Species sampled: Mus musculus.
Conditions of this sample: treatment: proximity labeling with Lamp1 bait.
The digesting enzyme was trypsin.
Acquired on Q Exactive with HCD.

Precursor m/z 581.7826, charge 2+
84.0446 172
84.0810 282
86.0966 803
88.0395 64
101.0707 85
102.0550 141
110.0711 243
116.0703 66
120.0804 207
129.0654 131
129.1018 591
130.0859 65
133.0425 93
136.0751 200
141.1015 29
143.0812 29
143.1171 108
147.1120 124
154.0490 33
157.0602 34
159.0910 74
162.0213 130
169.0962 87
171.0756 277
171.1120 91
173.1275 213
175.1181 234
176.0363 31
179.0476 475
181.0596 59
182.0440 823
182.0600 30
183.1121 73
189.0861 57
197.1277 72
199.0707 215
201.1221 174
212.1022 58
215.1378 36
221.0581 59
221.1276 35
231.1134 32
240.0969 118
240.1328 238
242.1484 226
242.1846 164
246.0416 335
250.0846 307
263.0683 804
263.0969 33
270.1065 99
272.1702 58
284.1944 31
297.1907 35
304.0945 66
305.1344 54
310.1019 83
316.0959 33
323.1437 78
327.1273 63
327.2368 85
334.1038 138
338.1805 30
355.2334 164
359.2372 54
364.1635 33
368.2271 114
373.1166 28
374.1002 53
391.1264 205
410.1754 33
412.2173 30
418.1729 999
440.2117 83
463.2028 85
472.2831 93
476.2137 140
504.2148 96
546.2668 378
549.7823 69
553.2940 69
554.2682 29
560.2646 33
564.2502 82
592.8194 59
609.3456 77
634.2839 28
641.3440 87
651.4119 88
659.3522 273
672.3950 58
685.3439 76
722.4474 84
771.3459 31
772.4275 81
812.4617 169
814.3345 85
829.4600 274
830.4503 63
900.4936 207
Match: DM[Oxidation]AGLLKPAAC[Carbamidomethyl] [confident]
Elemental formula: C48H83N13O16S2 | Monoisotopic mass: 1161.5522 Da | Error: -1.3 ppm | Matched intensity: 49% | Bonds covered: 8 of 10 | Cleavage: one end was not made by the enzyme | Order taken from the database: D1-M2, P8-A9
Peaks accounted for:
ion	m/z
immonium K-NH3	84.0810
immonium L/I	86.0966
a1	88.0395
immonium C(cam)	133.0425
y1	179.0476
b2-CH4SO	199.0707
PAA internal	240.1328
AGL internal	242.1484
y2	250.0846
b2	263.0683
b3-CH4SO	270.1065
GLL internal	284.1944
KPA internal	297.1907
b3-H2O	316.0959
b4-CH4SO	327.1273
b3	334.1038
AGLL internal	355.2334
KPAA internal	368.2271
b4-H2O	373.1166
b4	391.1264
y4	418.1729
b5-CH4SO	440.2117
a5	476.2137
b5	504.2148
y5	546.2668
parent-CH4SO++	549.7823
b6-CH4SO	553.2940
y6	659.3522
y7	772.4275
y8	829.4600
y9	900.4936